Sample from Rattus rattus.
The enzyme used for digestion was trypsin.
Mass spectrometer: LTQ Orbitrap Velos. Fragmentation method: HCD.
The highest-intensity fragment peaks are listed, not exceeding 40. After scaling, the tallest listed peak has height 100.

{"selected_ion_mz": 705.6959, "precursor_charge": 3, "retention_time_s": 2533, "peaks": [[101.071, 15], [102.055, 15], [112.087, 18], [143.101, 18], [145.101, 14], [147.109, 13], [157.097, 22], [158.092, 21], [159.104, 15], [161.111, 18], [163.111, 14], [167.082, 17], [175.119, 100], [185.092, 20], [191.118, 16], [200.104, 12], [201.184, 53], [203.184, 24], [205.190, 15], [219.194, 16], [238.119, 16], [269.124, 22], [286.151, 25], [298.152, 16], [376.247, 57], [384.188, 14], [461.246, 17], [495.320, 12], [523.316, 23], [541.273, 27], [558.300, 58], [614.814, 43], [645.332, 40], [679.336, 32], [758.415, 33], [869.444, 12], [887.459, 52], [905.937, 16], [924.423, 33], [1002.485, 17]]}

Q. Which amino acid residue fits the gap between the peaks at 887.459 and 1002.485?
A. With a residue mass of 115.027, aspartate (D) matches the gap of 115.026.

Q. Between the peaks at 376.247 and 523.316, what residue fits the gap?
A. The two peaks differ by 147.069; this matches phenylalanine (F), residue mass 147.068.

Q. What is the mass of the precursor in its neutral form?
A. 2114.066 Da, found by subtracting 1.00728 from the m/z and multiplying the difference by 3.

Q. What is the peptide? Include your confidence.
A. [iTRAQ8plex]-AFTGREFDELSPSAQR
Confidence: 99%
Other possibilities: none in contention

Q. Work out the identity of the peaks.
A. 175.119 y(1), 461.246 y(4), 558.300 y(5), 645.332 y(6), 758.415 y(7), 887.459 y(8), 1002.485 y(9), 376.247 b(1), 523.316 b(2), 614.814 b(8)^2, 679.336 b(9)^2, 158.092 y(1)-NH3, 286.151 y(2)-NH3, 541.273 y(5)-NH3, 869.444 y(8)-H2O, 495.320 a(2), 157.097 internal-SP-CO, 167.082 internal-SP-H2O, 185.092 internal-SP, 200.104 internal-AQ, 384.188 internal-PSAQ, 101.071 Imm-Q, 102.055 Imm-E, 112.087 Imm-R-NH3